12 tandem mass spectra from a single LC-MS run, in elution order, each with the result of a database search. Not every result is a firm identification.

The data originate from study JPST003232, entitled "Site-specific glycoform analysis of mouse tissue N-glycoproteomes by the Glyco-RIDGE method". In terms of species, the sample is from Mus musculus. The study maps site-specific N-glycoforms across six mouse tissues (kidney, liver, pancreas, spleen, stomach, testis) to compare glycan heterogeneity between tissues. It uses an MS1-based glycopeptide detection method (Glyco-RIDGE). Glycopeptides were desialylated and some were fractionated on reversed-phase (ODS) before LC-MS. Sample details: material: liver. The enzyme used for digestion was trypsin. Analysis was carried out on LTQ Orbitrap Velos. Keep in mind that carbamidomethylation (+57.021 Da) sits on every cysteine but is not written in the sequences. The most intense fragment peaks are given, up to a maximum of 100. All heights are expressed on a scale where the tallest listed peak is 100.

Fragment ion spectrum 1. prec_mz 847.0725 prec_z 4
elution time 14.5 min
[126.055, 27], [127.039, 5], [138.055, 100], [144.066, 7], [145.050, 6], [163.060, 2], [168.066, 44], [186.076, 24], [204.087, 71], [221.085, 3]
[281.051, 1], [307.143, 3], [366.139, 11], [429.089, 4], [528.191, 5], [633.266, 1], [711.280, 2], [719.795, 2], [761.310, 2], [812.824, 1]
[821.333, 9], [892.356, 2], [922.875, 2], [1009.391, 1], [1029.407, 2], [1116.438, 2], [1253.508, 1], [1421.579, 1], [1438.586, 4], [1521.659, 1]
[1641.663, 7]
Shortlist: {"AN[Glycan:HexNAc4Hex7]HSHSGDYYCK": "90%"}
Formula: C134H205N23O76S
Peak identities:
307.14  y2
633.27  y4
892.36  y7
1029.41  y8
1116.44  y9
1253.51  y10
138.06  HexNAc fragment
144.07  HexNAc fragment
168.07  HexNAc-2H2O
186.08  HexNAc-H2O
204.09  HexNAc
366.14  HexHexNAc
528.19  Hex2HexNAc
719.80  Y0++
821.33  Y1++
922.88  Y2++
1438.59  Y0
1641.66  Y1

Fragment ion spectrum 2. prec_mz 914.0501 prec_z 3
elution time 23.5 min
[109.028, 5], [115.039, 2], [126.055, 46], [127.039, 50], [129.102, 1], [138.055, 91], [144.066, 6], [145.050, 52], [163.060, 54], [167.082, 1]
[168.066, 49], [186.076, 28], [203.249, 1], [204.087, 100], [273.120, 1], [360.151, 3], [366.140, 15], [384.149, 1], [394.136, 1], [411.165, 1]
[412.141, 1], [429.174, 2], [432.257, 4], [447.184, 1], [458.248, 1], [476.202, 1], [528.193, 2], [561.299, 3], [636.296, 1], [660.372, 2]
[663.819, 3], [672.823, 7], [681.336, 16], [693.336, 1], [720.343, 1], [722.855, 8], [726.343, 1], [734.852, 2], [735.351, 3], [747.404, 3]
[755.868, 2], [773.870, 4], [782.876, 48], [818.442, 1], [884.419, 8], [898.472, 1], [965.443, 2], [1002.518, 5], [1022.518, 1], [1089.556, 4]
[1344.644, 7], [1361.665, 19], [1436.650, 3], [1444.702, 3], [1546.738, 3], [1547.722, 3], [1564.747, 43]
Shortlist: {"TGN[Glycan:HexNAc2Hex6]SSPASVEREK": "90%"}
Formula: C106H178N20O63; Source protein: Transport and Golgi organization protein 1 homolog (Mia3, Q8BI84)
Peak identities:
432.26  y3
561.30  y4
660.37  y5
747.40  y6
818.44  y7
458.25  y8++
1002.52  y9
1089.56  y10
273.12  b3
360.15  b4
447.18  b5
129.10  y1-H2O
898.47  y8-NH3
429.17  b5-H2O
138.06  HexNAc fragment
144.07  HexNAc fragment
168.07  HexNAc-2H2O
186.08  HexNAc-H2O
204.09  HexNAc
366.14  HexHexNAc
528.19  Hex2HexNAc
681.34  Y0++
782.88  Y1++
884.42  Y2++
965.44  Y3++
1361.67  Y0
1564.75  Y1

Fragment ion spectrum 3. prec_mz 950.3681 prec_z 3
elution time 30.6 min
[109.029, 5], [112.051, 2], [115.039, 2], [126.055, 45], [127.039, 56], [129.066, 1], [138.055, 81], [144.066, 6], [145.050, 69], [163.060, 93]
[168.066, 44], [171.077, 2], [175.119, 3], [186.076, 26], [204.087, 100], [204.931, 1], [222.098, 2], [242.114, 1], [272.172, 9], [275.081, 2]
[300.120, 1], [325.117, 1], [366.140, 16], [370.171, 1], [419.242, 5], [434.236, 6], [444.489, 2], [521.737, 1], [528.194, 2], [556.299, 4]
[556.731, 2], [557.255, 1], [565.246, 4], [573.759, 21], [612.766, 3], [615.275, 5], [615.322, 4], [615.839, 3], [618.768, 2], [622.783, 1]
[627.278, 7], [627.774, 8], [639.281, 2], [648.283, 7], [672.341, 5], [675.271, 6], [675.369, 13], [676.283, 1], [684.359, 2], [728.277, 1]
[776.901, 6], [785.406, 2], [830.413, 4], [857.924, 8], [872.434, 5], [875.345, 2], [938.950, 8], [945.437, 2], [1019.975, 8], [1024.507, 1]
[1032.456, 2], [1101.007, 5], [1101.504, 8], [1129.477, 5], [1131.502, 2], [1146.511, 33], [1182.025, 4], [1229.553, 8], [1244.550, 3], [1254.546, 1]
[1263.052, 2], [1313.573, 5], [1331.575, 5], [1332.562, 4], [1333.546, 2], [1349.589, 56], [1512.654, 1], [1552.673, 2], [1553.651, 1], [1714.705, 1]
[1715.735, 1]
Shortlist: {"N[Glycan:HexNAc2Hex8]CSTQHFPR": "90%"}
Formula: C111H177N19O65S; Source protein: Histidine-rich glycoprotein (Hrg, Q9ESB3)
Peak identities:
175.12  y1
272.17  y2
419.24  y3
556.30  y4
684.36  y5
785.41  y6
872.43  y7
275.08  b2
728.28  b6
875.35  b7
138.06  HexNAc fragment
144.07  HexNAc fragment
168.07  HexNAc-2H2O
186.08  HexNAc-H2O
204.09  HexNAc
366.14  HexHexNAc
528.19  Hex2HexNAc
573.76  Y0++
1146.51  Y0
1349.59  Y1
1552.67  Y2

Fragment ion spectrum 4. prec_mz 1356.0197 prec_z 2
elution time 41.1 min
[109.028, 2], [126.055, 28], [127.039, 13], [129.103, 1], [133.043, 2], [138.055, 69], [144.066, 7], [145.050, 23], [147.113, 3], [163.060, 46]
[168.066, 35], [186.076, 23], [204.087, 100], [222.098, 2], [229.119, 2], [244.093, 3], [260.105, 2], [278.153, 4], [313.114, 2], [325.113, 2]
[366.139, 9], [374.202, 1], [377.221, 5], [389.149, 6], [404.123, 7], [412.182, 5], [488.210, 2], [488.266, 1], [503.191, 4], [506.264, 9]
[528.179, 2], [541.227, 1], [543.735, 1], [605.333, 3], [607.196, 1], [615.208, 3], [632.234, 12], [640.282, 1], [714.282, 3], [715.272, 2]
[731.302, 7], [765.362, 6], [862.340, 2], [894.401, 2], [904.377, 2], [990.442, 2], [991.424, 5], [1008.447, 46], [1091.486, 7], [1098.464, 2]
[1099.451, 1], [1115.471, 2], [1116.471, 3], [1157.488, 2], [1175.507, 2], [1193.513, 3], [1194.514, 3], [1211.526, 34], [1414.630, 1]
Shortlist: {"N[Glycan:HexNAc2Hex8]ECVEVMK": "90%"}
Formula: C104H175N13O65S2; Source protein: Vitamin K-dependent protein C (Proc, P33587)
Peak identities:
147.11  y1
278.15  y2
377.22  y3
506.26  y4
605.33  y5
765.36  y6
894.40  y7
244.09  b2
404.12  b3
503.19  b4
632.23  b5
731.30  b6
862.34  b7
129.10  y1-H2O
615.21  b5-NH3
714.28  b6-NH3
138.06  HexNAc fragment
144.07  HexNAc fragment
168.07  HexNAc-2H2O
186.08  HexNAc-H2O
204.09  HexNAc
366.14  HexHexNAc
1008.45  Y0
1211.53  Y1
229.12  internal-VE
260.11  internal-CV
389.15  internal-ECV
133.04  C(cam) immonium

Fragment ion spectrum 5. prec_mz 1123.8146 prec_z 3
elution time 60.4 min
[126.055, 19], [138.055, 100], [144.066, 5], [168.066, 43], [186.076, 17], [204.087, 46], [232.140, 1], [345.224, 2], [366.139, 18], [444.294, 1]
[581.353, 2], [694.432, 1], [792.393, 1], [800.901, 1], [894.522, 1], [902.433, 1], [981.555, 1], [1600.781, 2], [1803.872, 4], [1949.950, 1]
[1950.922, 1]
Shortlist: {"SSTEN[Glycan:HexNAc4Hex5Fuc1]TSAELHVLGR": "90%"}
Formula: C133H221N25O75; Source protein: C-type lectin domain family 4 member F (Clec4f, P70194)
Peak identities:
232.14  y2
345.22  y3
444.29  y4
581.35  y5
694.43  y6
894.52  y8
981.56  y9
138.06  HexNAc fragment
144.07  HexNAc fragment
168.07  HexNAc-2H2O
186.08  HexNAc-H2O
204.09  HexNAc
366.14  HexHexNAc
800.90  Y0++
902.43  Y1++
1600.78  Y0
1803.87  Y1
1949.95  Y1+Fuc

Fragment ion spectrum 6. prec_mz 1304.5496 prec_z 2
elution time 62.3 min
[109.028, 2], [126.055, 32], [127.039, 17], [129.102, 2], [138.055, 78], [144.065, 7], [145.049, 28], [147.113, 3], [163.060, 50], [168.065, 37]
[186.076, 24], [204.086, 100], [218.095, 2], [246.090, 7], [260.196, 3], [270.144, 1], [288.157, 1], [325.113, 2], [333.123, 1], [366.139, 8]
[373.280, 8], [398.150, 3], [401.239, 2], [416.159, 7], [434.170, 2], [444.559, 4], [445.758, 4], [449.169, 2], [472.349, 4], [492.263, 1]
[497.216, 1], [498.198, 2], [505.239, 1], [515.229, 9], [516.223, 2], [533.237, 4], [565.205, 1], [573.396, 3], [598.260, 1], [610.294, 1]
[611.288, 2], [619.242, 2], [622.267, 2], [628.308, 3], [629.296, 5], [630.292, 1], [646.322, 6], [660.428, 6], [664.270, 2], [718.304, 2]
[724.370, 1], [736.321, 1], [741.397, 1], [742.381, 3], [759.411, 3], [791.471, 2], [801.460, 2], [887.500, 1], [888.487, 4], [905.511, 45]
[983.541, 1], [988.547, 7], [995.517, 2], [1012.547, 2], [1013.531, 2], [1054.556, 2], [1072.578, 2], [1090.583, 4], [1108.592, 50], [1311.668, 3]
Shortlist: {"N[Glycan:HexNAc2Hex8]MSTVLLK": "90%"}
Formula: C103H178N12O62S; Source protein: UDP-glucuronosyltransferase (Ugt1a5, B2RT14)
Peak identities:
147.11  y1
260.20  y2
373.28  y3
472.35  y4
573.40  y5
660.43  y6
791.47  y7
246.09  b2
333.12  b3
434.17  b4
533.24  b5
646.32  b6
759.41  b7
129.10  y1-H2O
416.16  b4-H2O
515.23  b5-H2O
628.31  b6-H2O
629.30  b6-NH3
741.40  b7-H2O
742.38  b7-NH3
218.10  a2
138.06  HexNAc fragment
144.07  HexNAc fragment
168.07  HexNAc-2H2O
186.08  HexNAc-H2O
204.09  HexNAc
366.14  HexHexNAc
905.51  Y0
1108.59  Y1
1311.67  Y2
270.14  internal-STV-H2O
288.16  internal-STV
401.24  internal-STVL

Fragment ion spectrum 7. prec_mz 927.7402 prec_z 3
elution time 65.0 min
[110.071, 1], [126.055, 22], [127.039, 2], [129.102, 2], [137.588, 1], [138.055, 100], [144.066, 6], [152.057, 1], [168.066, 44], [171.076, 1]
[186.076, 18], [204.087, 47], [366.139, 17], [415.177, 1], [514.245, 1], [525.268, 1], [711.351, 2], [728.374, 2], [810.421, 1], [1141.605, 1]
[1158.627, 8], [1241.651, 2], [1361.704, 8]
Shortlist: unassigned

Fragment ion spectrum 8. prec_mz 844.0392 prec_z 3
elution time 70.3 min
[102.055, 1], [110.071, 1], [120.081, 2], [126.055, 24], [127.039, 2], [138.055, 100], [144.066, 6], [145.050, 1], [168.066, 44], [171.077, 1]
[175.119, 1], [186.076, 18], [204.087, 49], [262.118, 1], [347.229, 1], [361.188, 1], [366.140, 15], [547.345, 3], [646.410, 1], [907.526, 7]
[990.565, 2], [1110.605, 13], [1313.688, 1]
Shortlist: {"FN[Glycan:HexNAc4Hex5]VSLTVK": "90%"}
Formula: C104H172N14O57; Source protein: Integrin alpha-1 (Itga1, Q3V3R4)
Peak identities:
347.23  y3
547.35  y5
646.41  y6
262.12  b2
361.19  b3
138.06  HexNAc fragment
144.07  HexNAc fragment
168.07  HexNAc-2H2O
186.08  HexNAc-H2O
204.09  HexNAc
366.14  HexHexNAc
907.53  Y0
1110.61  Y1
1313.69  Y2
120.08  F immonium

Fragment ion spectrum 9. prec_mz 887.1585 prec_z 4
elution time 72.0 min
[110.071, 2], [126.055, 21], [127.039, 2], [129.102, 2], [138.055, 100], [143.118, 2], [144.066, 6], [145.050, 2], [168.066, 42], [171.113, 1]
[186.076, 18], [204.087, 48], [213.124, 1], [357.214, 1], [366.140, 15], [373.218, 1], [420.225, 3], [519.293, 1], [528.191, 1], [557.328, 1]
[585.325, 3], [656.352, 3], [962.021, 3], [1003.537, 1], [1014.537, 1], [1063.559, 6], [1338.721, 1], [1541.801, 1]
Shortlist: {"KVEVEPLN[Glycan:HexNAc4Hex5]STAVHVSWK": "90%"}
Formula: C149H241N27O71; Source protein: Receptor-type tyrosine-protein phosphatase F (Ptprf, A2A8L5)
Peak identities:
420.23  y3
519.29  y4
656.35  y5
1014.54  y9
1338.72  y12
357.21  b3
585.33  b5
129.10  y1-H2O
557.33  a5
138.06  HexNAc fragment
144.07  HexNAc fragment
168.07  HexNAc-2H2O
186.08  HexNAc-H2O
204.09  HexNAc
366.14  HexHexNAc
528.19  Hex2HexNAc
962.02  Y0++
1063.56  Y1++
143.12  internal-AV-CO
171.11  internal-AV
110.07  H immonium

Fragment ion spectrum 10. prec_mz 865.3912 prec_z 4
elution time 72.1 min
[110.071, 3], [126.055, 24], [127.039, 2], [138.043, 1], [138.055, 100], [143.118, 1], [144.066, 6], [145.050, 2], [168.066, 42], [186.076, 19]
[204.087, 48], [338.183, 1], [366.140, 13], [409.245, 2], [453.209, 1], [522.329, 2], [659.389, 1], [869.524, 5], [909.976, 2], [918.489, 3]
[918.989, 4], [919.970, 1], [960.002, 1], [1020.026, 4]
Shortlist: {"LSHDGN[Glycan:HexNAc4Hex5]ETLPLHLYVK": "90%"}
Formula: C145H232N26O70
Peak identities:
409.25  y3
522.33  y4
659.39  y5
869.52  y7
338.18  b3
453.21  b4
138.06  HexNAc fragment
144.07  HexNAc fragment
168.07  HexNAc-2H2O
186.08  HexNAc-H2O
204.09  HexNAc
366.14  HexHexNAc
918.49  Y0++
1020.03  Y1++
110.07  H immonium
918.99  Y0++ M+1

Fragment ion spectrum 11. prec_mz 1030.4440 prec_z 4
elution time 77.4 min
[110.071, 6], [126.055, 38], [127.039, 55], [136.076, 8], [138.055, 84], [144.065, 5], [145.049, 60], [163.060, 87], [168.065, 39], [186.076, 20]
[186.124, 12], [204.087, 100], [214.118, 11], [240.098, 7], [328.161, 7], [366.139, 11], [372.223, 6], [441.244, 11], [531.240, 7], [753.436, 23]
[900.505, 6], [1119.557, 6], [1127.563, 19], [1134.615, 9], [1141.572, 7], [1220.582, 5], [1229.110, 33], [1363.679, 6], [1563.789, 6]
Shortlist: {"NVNISYTVNDSFFPQRPQK with an N-glycan of composition HexNAc2Hex9 (+1864.634 Da) (unlocalised)": "90%"}
Peak identities:
372.22  y3
753.44  y6
900.51  y7
1363.68  y11
1563.79  y13
214.12  b2
328.16  b3
441.24  b4
186.12  a2
138.06  HexNAc fragment
144.07  HexNAc fragment
168.07  HexNAc-2H2O
186.08  HexNAc-H2O
204.09  HexNAc
366.14  HexHexNAc
1127.56  Y0++
1229.11  Y1++
136.08  Y immonium

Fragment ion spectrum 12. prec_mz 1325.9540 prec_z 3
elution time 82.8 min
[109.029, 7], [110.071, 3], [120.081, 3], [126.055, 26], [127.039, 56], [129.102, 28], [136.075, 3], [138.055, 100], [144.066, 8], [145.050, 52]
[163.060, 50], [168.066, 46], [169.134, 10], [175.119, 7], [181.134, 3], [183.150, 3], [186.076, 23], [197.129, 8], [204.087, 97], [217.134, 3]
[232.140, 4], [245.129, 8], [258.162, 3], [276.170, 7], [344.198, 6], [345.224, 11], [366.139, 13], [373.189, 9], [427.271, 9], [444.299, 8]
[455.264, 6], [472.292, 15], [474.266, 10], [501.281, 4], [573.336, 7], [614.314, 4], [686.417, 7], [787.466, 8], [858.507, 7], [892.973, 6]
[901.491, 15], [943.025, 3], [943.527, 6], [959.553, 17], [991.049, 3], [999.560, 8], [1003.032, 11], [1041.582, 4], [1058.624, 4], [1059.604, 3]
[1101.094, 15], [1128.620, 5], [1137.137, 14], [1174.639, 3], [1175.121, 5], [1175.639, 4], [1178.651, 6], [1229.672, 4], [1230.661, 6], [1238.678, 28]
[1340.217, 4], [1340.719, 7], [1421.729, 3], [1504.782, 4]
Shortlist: {"KFPVPFQKEN[Glycan:HexNAc2Hex8]VTATLVELGR": "90%"}
Formula: C169H275N29O79
Peak identities:
175.12  y1
232.14  y2
345.22  y3
474.27  y4
573.34  y5
686.42  y6
787.47  y7
858.51  y8
959.55  y9
1058.62  y10
901.49  y16++
999.56  y18++
276.17  b2
472.29  b4
1041.58  y10-NH3
892.97  y16-NH3++
991.05  y18-NH3++
258.16  b2-H2O
455.26  b4-NH3
444.30  a4
138.06  HexNAc fragment
144.07  HexNAc fragment
168.07  HexNAc-2H2O
186.08  HexNAc-H2O
204.09  HexNAc
366.14  HexHexNAc
1137.14  Y0++
1238.68  Y1++
1340.22  Y2++
169.13  internal-PV-CO
197.13  internal-PV
217.13  internal-FP-CO
245.13  internal-FP
344.20  internal-FPV
373.19  internal-PFQ
501.28  internal-PFQK
120.08  F immonium
1340.72  Y2++ M+1